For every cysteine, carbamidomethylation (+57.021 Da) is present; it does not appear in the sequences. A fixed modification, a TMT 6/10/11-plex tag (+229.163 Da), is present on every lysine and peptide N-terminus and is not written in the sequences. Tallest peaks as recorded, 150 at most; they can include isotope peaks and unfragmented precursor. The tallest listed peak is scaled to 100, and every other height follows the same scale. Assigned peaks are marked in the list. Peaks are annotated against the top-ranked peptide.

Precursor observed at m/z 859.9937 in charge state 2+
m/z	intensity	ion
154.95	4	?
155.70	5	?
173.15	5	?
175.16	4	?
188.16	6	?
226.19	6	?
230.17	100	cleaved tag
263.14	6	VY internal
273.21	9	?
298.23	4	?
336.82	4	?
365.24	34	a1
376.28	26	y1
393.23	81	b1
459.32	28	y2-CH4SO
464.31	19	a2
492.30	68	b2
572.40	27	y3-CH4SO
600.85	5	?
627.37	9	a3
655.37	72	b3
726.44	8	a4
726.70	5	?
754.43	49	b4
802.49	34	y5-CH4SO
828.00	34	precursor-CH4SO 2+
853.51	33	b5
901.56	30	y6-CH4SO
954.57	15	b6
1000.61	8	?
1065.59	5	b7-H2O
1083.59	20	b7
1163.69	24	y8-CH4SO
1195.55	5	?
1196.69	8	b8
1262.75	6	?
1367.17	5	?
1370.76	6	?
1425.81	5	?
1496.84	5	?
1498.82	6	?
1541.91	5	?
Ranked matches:
- YVYVVTELM(+15.99)K (99%)
PTMs: oxidation on M9
Molecular formula: C75[13C]8H133N13[15N]2O21S
Backbone bonds with an ion: 9 of 9
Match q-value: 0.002
Source protein: Ribosomal protein S6 kinase alpha-3 (RPS6KA3, P51812)
Precursor neutral mass: 1717.973 Da

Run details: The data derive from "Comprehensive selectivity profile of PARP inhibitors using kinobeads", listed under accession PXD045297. The sample was obtained from Homo sapiens. The sample: material: lysate mix of HEK293, K-562, HepG2 cells and placenta; method: kinobeads pull-down, TMT labelled. Protein digestion was performed with trypsin.